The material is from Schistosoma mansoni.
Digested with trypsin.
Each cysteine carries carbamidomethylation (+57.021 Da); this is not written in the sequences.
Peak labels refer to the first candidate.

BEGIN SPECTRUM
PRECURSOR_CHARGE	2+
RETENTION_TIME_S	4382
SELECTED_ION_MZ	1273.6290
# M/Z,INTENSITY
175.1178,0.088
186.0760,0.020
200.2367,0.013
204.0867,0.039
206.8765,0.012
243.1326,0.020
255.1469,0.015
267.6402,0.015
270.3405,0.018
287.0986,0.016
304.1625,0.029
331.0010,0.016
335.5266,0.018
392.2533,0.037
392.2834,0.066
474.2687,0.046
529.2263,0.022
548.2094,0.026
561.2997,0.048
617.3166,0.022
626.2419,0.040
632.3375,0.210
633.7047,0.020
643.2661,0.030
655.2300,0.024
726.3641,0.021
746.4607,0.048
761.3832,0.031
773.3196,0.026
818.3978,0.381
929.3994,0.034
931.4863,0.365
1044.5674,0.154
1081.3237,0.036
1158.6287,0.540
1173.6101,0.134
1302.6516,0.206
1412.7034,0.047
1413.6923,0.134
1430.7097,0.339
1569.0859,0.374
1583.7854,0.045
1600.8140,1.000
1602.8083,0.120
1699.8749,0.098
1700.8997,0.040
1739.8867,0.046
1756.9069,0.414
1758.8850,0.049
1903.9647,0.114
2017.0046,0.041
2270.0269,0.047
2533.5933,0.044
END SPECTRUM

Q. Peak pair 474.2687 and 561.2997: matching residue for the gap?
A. The distance between the peaks is 87.0310, which fits the residue mass of serine (S), 87.0320.

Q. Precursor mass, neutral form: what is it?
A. 2545.243 Da, from (m/z − 1.00728) × 2.

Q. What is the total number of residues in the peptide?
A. 24 residues long.

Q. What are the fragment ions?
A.
175.1178 y1 +R
304.1625 y2 +E
474.2687 y4 +GI
561.2997 y5 +S
632.3375 y6 +A
761.3832 y7 +E
818.3978 y8 +G
931.4863 y9 +L
1044.5674 y10 +I
1173.6101 y11 +E
1302.6516 y12 +E
1430.7097 y13 +Q
1600.8140 y15 +GI
1699.8749 y16 +V
1756.9069 y17 +G
1903.9647 y18 +F
243.1326 b2 +IE
529.2263 b5 +DGN
643.2661 b6 +N
1412.7034 y13-18
1413.6923 y13-17
1583.7854 y15-17
1739.8867 y17-17
626.2419 b6-17
773.3196 b7-17
929.3994 b9-17
287.0986 internal DGN

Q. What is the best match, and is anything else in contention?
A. IEDGNNFGVGIQEEILGEASGIER
Confidence in the match: 99%

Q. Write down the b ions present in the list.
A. b2, b5 and b6.